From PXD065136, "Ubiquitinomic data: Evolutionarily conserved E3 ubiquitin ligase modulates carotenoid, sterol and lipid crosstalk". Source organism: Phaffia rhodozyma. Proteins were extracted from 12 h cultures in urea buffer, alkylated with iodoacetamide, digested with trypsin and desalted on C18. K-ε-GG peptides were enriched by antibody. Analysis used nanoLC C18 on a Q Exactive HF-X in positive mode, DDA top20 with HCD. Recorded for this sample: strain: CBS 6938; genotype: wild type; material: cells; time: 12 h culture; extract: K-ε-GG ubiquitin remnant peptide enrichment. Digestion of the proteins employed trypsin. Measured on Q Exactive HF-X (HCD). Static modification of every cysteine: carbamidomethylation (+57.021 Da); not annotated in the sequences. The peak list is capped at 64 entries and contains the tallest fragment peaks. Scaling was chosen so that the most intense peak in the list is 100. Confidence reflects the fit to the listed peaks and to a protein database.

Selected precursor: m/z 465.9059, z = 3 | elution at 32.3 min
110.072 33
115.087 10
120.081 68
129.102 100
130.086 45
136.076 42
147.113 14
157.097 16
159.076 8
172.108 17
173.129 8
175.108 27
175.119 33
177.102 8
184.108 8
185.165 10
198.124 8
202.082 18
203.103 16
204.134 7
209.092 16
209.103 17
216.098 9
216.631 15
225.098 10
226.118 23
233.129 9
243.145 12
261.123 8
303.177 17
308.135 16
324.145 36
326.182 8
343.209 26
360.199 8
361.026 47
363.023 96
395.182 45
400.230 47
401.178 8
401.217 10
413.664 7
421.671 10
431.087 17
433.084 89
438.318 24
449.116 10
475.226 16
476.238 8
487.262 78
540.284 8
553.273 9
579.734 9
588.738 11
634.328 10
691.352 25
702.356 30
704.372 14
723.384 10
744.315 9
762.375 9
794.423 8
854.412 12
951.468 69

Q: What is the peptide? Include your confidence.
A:
1) TTNKPYGFSGPAR [confident, 99%]

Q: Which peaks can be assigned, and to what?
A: {"120.081": "immonium F", "136.076": "immonium Y", "172.108": "y3(2+)", "175.108": "a2", "175.119": "y1", "203.103": "b2", "226.118": "int GPA", "326.182": "y3-NH3", "343.209": "y3", "400.230": "y4", "476.238": "y9(2+)", "487.262": "y5", "540.284": "y10(2+)", "634.328": "y6", "691.352": "y7", "762.375": "b7", "854.412": "y8", "951.468": "y9"}

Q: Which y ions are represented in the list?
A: y1, y3, y4, y5, y6, y7, y8, y9 and y10.

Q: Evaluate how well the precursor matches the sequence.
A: Using the theoretical m/z of 465.9054, one obtains an error of +1.2 ppm.

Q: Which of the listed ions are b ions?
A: b2 and b7.

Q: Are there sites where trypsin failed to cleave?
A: Zero missed sites.